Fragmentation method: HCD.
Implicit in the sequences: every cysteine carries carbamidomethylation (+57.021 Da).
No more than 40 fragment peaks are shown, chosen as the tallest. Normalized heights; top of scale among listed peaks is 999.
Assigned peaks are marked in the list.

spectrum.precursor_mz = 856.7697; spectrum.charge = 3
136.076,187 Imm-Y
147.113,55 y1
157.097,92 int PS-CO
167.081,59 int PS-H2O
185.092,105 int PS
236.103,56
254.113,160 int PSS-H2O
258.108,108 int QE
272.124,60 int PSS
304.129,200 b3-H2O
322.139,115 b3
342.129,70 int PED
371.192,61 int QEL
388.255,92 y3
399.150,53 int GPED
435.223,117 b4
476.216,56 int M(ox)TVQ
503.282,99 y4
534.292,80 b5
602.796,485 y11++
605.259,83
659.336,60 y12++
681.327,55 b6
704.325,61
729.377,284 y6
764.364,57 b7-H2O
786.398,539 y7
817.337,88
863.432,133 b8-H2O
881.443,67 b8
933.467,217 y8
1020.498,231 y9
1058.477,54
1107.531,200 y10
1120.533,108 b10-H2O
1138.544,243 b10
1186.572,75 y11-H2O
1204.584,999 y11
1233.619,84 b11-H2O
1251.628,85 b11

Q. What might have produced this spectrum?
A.
1) GTYIVM(ox)TVQELLPSSFGPEDLQK	0.99

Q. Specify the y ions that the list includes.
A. y1, y3, y4, y6, y7, y8, y9, y10, y11 and y12.

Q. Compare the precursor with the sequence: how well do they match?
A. That is an error of +1.7 ppm, since the calculated m/z is 856.7682.

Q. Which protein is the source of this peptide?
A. Cytidine deaminase (CDA, P32320), residues 122 to 144.